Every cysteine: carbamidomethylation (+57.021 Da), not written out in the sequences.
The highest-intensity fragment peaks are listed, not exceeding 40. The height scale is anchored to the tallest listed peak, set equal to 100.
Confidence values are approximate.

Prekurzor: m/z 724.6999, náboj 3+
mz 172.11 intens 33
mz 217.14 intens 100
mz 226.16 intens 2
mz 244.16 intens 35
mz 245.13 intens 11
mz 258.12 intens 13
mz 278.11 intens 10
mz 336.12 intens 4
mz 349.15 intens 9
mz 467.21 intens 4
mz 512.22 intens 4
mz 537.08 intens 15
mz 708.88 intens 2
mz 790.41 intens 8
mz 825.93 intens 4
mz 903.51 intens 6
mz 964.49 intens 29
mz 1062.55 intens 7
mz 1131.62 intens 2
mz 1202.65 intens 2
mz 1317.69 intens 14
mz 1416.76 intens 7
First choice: MIGGYAYVDAEVTKDTTLPK - good
Modifications: none | Molecular formula: C97H154N22O32S | Theoretical neutral mass: 2171.0820 Da | Precursor mass error: -1.9 ppm | Explained intensity: 75% | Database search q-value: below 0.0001 | Source protein: Metal-pseudopaline receptor CntO (PP_3155, Q88I46) | Protein positions: 582-601 | Protein's organism: Pseudomonas putida
Peak labels: 217.14 a2; 226.16 y2-H2O; 244.16 y2; 245.13 b2; 278.11 internal GGY; 349.15 internal GGYA; 708.88 y13^2; 790.41 y14^2; 825.93 y15^2; 903.51 y8; 964.49 y18^2; 1131.62 y10; 1202.65 y11; 1317.69 y12; 1416.76 y13

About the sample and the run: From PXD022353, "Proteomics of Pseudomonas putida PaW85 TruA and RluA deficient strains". The biological material was derived from Pseudomonas putida KT2440. Experimental condition: strain: PaW85 (KT2440 isogenic); material: whole cells; genotype: rluA deletion; medium: M9 glucose + casamino acids; time: mid-log phase. Peptides were generated by digestion with trypsin. What were the spectra measured on? LTQ Orbitrap XL.